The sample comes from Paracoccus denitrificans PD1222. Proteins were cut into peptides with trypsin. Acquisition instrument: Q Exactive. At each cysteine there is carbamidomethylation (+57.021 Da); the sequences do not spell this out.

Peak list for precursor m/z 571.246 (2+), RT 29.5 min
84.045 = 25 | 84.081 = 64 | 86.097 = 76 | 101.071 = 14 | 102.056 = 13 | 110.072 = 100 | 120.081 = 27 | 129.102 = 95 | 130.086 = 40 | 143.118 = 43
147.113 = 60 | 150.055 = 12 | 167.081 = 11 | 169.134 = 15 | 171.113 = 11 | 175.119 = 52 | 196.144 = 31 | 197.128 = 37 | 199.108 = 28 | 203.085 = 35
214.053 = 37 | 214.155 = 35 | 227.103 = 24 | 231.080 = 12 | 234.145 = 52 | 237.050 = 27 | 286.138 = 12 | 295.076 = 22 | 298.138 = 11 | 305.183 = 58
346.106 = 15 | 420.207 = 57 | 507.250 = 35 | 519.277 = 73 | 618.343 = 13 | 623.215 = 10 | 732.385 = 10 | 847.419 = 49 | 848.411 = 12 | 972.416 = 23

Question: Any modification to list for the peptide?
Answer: Yes, the peptide is modified: oxidation on M1 and oxidation on M2.

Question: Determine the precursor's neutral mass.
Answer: 1140.477 Da; that is (m/z − 1.00728) times 2.

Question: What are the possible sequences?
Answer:
1. M(ox)M(ox)DNVVDASK (confidence 0.99)

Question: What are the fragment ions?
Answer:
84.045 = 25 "none" | 84.081 = 64 "K-NH3 immonium" | 86.097 = 76 "none" | 101.071 = 14 "none" | 102.056 = 13 "none" | 110.072 = 100 "none" | 120.081 = 27 "none" | 129.102 = 95 "y1-H2O+" | 130.086 = 40 "y1-NH3+" | 143.118 = 43 "none"
147.113 = 60 "y1+" | 150.055 = 12 "none" | 167.081 = 11 "none" | 169.134 = 15 "none" | 171.113 = 11 "none" | 175.119 = 52 "none" | 196.144 = 31 "none" | 197.128 = 37 "none" | 199.108 = 28 "none" | 203.085 = 35 "none"
214.053 = 37 "none" | 214.155 = 35 "none" | 227.103 = 24 "none" | 231.080 = 12 "b2-CH4SO+" | 234.145 = 52 "y2+" | 237.050 = 27 "none" | 286.138 = 12 "int VDA" | 295.076 = 22 "b2+" | 298.138 = 11 "none" | 305.183 = 58 "y3+"
346.106 = 15 "b3-CH4SO+" | 420.207 = 57 "y4+" | 507.250 = 35 "none" | 519.277 = 73 "y5+" | 618.343 = 13 "y6+" | 623.215 = 10 "b5+" | 732.385 = 10 "y7+" | 847.419 = 49 "y8+" | 848.411 = 12 "none" | 972.416 = 23 "none"

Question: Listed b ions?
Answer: b2 and b5.